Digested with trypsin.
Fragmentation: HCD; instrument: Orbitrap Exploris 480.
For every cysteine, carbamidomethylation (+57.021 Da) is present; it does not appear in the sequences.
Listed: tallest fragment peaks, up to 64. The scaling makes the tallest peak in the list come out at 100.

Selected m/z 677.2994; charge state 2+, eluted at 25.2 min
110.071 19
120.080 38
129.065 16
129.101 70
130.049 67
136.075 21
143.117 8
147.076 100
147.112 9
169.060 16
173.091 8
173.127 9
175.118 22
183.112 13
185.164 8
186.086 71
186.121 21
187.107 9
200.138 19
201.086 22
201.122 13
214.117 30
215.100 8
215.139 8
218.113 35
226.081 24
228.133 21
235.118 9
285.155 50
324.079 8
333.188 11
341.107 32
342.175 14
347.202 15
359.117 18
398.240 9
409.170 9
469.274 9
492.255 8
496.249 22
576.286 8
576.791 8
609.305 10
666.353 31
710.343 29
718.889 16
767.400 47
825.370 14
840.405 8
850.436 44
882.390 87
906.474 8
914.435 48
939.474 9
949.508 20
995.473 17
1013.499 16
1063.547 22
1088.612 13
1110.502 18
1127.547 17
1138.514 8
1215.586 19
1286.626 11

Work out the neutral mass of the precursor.
1352.584 Da, i.e. (m/z − 1.00728) × 2.

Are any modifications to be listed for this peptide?
No, none to report.

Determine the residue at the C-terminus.
R, arginine.

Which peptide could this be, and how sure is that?
ENDIGDTFDTAR (very strong)

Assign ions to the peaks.
y1 +R: 175.118
y3 +TA: 347.202
y6 +TFD: 710.343
y7 +D: 825.370
y8 +G: 882.390
y9 +I: 995.473
y10 +D: 1110.502
b3 +END: 359.117
b2-18: 226.081
b3-18: 341.107
immonium F: 120.080